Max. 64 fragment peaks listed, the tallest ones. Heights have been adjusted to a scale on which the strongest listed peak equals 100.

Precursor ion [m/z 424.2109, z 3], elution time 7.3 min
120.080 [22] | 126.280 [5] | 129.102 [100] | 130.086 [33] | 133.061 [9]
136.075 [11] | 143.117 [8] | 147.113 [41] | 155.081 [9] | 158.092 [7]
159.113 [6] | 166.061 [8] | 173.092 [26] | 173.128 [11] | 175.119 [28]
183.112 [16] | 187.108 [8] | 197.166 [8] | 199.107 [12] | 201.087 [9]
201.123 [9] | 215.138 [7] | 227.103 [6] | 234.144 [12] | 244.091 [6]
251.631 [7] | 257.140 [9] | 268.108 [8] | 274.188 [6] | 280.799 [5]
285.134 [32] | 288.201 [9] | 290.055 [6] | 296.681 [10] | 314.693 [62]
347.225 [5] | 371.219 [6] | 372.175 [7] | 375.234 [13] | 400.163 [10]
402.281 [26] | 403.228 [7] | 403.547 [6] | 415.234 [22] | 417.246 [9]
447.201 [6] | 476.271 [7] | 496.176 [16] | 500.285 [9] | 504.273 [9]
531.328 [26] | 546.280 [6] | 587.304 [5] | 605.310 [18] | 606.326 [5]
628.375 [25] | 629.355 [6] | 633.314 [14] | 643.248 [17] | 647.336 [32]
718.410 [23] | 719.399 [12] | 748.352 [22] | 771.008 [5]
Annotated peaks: 147.113 y1 +K, 402.281 y3 +VR, 531.328 y4 +E, 628.375 y5 +P, 314.693 y5^2+, 285.134 b2 +FH, 400.163 b3 +D, 643.248 b5 +QD, 129.102 y1-H2O, 130.086 y1-NH3, 257.140 a2, 496.176 internal HDQD, 120.080 Imm-F
Possible identities: {"FHDQDPEVRK": "almost certain, 99%"}
Elemental formula: C55H83N17O18
Monoisotopic mass: 1269.6102 Da
Mass error: +0.5 ppm
Share of listed intensity explained: 44%
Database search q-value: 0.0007
Precursor neutral mass: 1269.611 Da
Residues whose order the peaks leave open: F1-H2, Q4-D5, V8-R9

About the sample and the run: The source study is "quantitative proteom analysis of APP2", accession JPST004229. Sample: Arabidopsis thaliana. Protease: trypsin. MS instrument: Orbitrap Exploris 480 | fragmentation: HCD.